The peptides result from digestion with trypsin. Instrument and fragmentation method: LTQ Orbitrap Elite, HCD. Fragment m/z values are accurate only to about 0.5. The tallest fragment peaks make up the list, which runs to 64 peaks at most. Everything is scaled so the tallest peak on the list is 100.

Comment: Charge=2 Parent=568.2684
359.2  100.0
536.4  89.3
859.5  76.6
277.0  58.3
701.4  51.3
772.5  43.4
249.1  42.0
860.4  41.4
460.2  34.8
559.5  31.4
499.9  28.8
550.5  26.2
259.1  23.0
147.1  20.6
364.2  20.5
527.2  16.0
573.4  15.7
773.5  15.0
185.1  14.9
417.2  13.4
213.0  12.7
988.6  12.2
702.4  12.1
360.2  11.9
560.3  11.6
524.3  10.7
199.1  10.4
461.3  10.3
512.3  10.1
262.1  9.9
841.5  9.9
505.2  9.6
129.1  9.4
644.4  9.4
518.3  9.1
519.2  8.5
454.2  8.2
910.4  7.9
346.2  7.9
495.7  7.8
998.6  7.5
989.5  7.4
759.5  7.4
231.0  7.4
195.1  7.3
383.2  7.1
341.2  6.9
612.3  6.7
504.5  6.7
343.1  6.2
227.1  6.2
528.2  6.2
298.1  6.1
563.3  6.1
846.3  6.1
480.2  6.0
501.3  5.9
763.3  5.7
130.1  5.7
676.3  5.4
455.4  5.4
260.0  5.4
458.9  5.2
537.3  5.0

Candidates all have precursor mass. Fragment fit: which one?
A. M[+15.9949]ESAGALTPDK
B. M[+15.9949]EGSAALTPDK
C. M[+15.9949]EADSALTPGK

A fits best. Matched ions (b and y): 14 for A, 12 for B and 6 for C.

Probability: 0.99
Peak identities:
359.2	y3+
859.5	y9+
277.0	b2+
701.4	y7+
772.5	y8+
249.1	a2+
860.4	y9+ 13C
460.2	y4+
559.5	precursor-H2O++
259.1	b2-H2O+
147.1	y1+
364.2	b3+
573.4	y5+
773.5	y8+ 13C
417.2	b4-H2O+
988.6	y10+
702.4	y7+ 13C
360.2	y3+ 13C
461.3	y4+ 13C
262.1	y2+
841.5	y9-H2O+
129.1	y1-H2O+
644.4	y6+
346.2	b3-H2O+
989.5	b10+
759.5	b8-H2O+
341.2	y3-H2O+
563.3	b6+
676.3	b7+